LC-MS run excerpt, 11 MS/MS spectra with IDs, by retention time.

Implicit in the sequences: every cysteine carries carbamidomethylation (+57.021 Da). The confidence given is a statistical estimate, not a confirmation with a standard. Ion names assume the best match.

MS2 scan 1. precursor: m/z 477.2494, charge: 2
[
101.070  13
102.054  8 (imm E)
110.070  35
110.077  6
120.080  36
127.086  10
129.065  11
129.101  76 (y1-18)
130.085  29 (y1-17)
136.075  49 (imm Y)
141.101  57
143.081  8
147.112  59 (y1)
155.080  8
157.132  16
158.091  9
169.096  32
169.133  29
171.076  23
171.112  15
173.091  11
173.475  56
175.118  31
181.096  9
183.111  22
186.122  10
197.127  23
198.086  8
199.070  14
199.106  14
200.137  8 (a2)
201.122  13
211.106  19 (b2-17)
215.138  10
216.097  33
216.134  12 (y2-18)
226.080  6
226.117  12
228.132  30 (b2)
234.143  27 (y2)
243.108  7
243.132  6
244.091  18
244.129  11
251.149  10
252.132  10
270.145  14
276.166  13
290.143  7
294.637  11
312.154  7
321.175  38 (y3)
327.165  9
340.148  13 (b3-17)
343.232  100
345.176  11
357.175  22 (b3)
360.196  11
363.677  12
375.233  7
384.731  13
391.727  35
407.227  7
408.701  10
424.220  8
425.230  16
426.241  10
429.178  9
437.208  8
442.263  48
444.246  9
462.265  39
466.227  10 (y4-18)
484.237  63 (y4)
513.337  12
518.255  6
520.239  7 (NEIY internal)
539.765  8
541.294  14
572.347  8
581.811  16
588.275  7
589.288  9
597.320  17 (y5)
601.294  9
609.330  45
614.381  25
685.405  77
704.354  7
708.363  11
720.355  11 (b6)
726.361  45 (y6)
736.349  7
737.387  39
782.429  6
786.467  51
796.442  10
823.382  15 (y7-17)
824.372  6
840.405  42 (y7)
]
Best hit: LNEIYSSK
Confidence: very strong, 99%
Chemical formula: C42H68N10O15; Share of listed intensity explained: 30%; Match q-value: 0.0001; Residues whose order the peaks leave open: none
Likely also present: APTATAVPVK/2 at m/z 477.78, with b2 169.096, b3 270.145, y3 343.232, y5 513.337, y6 614.381, y8 786.467

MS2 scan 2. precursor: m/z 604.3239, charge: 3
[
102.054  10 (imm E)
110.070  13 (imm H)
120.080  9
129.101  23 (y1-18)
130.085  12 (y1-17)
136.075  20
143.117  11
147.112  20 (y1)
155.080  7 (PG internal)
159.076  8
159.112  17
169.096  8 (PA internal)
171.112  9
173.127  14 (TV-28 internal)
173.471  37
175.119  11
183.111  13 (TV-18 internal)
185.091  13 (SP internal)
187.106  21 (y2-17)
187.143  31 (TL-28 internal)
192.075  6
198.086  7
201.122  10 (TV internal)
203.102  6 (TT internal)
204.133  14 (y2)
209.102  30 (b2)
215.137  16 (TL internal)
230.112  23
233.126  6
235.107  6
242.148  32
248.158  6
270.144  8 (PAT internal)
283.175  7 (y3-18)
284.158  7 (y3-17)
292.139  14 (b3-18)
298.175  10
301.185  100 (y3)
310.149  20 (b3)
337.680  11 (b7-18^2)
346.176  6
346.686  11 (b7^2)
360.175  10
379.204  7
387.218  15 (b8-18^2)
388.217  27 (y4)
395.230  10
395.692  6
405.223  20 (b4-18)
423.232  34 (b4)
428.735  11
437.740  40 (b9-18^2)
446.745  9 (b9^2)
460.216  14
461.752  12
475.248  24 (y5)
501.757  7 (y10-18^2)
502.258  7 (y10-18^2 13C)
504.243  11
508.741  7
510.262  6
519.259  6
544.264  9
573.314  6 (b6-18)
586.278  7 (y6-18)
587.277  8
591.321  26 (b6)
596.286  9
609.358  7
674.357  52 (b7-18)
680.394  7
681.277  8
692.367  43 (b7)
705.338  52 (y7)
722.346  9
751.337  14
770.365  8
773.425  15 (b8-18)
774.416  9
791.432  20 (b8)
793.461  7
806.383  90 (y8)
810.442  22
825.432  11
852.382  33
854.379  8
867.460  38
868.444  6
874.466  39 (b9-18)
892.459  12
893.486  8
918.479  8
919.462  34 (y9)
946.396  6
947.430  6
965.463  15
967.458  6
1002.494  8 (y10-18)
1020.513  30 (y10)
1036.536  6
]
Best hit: AHTLPATVTLTTESSPGK
Confidence: very strong, 99%
Chemical formula: C78H131N21O28; Share of listed intensity explained: 63%; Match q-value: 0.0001; Residues whose order the peaks leave open: A1-H2, P5-A6, T12-E13

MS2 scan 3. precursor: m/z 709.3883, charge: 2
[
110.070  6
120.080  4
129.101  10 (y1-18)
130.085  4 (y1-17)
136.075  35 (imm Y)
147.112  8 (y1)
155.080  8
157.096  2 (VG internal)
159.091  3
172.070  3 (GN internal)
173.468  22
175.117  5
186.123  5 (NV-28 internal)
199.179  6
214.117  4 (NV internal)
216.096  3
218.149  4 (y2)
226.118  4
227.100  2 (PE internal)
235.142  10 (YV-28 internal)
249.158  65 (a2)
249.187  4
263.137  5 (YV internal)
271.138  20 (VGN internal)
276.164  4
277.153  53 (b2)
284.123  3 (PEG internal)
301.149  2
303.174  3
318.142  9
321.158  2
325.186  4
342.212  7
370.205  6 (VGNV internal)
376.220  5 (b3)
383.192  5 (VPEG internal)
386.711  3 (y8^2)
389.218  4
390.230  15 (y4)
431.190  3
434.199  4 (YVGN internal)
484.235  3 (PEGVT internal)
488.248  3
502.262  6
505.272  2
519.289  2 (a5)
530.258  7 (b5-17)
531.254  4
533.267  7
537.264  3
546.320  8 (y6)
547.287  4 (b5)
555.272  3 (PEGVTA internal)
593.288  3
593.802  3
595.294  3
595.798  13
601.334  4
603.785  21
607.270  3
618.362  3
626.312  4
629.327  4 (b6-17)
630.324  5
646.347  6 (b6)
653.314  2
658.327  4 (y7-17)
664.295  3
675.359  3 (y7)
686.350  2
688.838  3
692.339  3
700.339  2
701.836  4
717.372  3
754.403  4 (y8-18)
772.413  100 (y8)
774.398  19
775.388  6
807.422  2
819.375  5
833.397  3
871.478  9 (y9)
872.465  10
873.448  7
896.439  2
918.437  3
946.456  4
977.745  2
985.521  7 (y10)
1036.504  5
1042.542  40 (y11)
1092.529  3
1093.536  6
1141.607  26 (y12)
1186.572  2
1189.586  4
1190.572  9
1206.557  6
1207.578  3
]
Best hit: IYVGNVPEGVTAAK
Confidence: very strong, 99%
Chemical formula: C64H104N16O20; Share of listed intensity explained: 62%; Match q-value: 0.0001; Residues whose order the peaks leave open: I1-Y2, G9-V10, T11-A12

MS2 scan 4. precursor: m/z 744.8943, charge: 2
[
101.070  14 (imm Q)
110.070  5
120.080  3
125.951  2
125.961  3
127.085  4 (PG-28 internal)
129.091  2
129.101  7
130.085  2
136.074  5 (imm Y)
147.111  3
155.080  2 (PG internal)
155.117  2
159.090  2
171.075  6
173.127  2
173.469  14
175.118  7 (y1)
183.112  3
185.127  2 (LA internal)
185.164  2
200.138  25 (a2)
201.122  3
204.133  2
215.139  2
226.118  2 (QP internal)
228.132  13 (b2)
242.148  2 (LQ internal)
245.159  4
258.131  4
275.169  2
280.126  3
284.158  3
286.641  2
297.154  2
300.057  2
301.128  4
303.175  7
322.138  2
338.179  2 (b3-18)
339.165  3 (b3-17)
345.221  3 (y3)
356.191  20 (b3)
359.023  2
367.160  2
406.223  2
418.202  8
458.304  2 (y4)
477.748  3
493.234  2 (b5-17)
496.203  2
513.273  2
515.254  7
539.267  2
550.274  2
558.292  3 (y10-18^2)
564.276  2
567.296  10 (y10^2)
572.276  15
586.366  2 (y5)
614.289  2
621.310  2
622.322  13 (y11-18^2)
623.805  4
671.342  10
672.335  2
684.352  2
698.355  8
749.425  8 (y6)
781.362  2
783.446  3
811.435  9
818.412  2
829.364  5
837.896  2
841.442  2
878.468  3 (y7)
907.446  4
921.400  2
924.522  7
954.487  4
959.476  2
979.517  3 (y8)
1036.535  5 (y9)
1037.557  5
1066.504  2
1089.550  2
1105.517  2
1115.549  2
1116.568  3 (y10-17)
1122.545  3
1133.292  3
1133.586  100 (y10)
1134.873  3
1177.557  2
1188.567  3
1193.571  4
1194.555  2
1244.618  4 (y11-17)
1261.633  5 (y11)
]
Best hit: NLQPGTEYQLAVR
Confidence: very strong, 99%
Chemical formula: C65H105N19O21; Share of listed intensity explained: 52%; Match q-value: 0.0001; Residues whose order the peaks leave open: N1-L2, A11-V12

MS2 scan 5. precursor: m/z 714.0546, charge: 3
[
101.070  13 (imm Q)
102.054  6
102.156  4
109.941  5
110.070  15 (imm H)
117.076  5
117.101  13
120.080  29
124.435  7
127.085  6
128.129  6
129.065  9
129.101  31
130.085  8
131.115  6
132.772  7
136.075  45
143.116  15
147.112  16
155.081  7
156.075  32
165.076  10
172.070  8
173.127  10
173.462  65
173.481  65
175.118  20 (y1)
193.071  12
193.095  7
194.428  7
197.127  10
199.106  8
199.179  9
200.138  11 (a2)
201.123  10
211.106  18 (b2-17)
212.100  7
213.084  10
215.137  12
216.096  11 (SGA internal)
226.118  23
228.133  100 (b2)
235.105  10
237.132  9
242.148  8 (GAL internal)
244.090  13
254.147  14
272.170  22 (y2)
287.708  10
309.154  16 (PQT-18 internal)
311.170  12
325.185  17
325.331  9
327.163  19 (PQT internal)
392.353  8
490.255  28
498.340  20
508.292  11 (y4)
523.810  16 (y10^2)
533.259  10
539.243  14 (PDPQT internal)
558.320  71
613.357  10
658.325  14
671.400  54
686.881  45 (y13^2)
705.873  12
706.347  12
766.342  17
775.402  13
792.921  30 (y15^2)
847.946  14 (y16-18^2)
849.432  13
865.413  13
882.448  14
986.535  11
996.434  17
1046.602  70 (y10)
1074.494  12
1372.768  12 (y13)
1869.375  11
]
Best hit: VQISQPDPQTPSGALIHVPR
Confidence: strong, 90%
Chemical formula: C94H154N28O29; Share of listed intensity explained: 32%; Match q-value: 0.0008; Residues whose order the peaks leave open: V1-Q2, I3-Q5, P6-D7, P8-T10, P11-I16, H17-V18

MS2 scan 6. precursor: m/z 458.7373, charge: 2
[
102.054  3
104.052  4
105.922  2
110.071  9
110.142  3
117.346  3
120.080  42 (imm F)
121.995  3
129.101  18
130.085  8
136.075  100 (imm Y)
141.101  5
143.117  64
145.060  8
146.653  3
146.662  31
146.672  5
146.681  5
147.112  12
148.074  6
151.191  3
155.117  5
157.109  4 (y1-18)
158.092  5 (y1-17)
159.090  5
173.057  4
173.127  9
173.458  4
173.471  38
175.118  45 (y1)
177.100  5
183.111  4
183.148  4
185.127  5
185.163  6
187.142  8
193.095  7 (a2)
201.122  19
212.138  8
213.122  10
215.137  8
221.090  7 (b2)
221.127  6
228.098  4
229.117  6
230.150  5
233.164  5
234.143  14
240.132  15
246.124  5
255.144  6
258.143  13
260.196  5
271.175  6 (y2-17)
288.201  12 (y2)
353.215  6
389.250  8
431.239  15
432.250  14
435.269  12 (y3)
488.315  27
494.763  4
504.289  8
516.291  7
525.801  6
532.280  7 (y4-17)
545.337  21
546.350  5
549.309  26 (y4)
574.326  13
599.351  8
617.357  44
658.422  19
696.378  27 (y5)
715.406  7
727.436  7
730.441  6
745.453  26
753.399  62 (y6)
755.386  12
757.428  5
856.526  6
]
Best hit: YGFNFIR
Confidence: very strong, 99%
Chemical formula: C45H61N11O10; Share of listed intensity explained: 34%; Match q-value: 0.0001; Residues whose order the peaks leave open: none

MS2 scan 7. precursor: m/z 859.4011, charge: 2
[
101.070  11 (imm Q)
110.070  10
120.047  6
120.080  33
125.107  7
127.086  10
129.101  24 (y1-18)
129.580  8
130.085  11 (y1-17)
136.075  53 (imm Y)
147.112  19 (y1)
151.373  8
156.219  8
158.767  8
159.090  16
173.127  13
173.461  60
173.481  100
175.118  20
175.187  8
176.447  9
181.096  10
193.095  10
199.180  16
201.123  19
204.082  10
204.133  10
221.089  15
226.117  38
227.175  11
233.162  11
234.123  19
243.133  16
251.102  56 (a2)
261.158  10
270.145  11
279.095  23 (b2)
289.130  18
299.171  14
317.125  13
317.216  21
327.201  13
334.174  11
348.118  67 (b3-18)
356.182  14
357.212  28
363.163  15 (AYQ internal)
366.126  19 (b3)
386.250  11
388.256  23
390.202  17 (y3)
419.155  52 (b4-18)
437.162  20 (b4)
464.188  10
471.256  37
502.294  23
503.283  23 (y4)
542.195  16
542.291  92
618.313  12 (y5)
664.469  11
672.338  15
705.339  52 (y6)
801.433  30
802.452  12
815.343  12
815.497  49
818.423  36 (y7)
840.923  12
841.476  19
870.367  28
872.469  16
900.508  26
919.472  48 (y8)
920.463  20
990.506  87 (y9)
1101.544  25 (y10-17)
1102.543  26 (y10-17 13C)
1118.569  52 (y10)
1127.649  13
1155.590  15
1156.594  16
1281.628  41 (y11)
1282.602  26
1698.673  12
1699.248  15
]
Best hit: DYSAYQATISDLQDK
Confidence: very strong, 99%
Chemical formula: C74H112N18O29; Share of listed intensity explained: 39%; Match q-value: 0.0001; Residues whose order the peaks leave open: D1-Y2, Q13-D14

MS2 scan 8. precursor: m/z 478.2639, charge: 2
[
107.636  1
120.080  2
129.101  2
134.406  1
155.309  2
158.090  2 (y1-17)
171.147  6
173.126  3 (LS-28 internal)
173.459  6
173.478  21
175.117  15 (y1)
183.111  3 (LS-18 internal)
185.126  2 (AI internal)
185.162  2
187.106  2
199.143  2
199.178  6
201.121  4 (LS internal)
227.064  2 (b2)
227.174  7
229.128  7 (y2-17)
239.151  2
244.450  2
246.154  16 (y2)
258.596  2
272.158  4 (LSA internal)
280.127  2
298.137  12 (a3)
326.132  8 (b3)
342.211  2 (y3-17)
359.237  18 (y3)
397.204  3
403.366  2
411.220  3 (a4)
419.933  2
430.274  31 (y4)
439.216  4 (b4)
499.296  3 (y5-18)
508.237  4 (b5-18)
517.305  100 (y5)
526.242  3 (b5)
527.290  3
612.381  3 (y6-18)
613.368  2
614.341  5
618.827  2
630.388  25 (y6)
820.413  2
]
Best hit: (pyro)-QDVLSAIAR
Confidence: very strong, 99%
Chemical formula: C41H70N12O14; Share of listed intensity explained: 76%; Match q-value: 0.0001; Residues whose order the peaks leave open: Q1-D2

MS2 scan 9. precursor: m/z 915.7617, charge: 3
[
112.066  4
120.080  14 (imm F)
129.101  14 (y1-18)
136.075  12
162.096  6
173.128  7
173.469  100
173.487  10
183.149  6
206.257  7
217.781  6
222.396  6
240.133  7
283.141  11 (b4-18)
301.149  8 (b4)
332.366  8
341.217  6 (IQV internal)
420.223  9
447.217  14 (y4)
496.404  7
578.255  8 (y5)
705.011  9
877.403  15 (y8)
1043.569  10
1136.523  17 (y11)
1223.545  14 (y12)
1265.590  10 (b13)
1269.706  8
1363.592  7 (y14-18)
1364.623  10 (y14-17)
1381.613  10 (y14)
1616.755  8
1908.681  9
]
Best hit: SGVGFPSMSSSIQVSASGTTGEIMGNEK
Confidence: strong, 90%
Chemical formula: C113H185N31O44S2; Share of listed intensity explained: 40%; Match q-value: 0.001; Residues whose order the peaks leave open: S1-G4, F5-Q13, S15-A16, G18-T20, G21-I23, G25-K28

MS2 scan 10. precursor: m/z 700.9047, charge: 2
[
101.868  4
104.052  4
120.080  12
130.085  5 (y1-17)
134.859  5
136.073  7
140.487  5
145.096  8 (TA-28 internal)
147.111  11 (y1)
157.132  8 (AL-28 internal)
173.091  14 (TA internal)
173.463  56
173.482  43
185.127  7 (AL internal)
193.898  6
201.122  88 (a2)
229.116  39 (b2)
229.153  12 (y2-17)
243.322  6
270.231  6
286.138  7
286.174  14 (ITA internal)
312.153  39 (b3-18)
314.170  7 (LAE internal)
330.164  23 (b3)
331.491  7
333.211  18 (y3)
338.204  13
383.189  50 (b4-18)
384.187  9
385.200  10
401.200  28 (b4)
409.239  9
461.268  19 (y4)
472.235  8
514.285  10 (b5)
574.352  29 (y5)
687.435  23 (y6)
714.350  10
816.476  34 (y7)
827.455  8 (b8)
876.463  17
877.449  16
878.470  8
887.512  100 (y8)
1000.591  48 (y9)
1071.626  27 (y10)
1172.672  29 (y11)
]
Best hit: DITALAELIQSVK
Confidence: very strong, 99%
Chemical formula: C62H109N15O21; Share of listed intensity explained: 72%; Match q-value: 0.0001; Residues whose order the peaks leave open: D1-I2, S11-V12

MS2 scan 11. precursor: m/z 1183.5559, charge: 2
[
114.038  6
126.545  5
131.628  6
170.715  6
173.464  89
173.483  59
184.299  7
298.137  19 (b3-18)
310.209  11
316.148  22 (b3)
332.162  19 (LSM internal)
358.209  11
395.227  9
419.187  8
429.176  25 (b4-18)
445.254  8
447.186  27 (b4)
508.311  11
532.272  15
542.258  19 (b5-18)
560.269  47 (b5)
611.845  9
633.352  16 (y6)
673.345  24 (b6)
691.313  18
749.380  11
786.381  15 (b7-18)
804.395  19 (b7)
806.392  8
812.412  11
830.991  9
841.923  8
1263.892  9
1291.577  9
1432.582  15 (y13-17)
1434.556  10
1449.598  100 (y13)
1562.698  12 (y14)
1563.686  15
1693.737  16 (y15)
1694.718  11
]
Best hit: DLSMLIMLPNDMEDDSTGLQK
Confidence: strong, 90%
Chemical formula: C98H164N24O37S3; Share of listed intensity explained: 51%; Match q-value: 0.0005; Residues whose order the peaks leave open: D1-S3, P9-D15, S16-K21

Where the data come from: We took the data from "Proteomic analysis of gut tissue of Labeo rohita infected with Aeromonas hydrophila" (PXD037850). Species of origin: Labeo rohita. Proteomic comparison of intestine tissue of Labeo rohita (rohu) infected with Aeromonas hydrophila versus PBS-injected controls, sampled 48 hours after challenge. Label-free discovery proteomics on four pooled samples per group, with targeted SRM validation. Conditions of this sample: material: intestine tissue; treatment: vehicle (PBS injection); time: 48 hours post infection. The proteins were cleaved with trypsin. The instrument was Orbitrap Fusion, and the fragmentation method was HCD.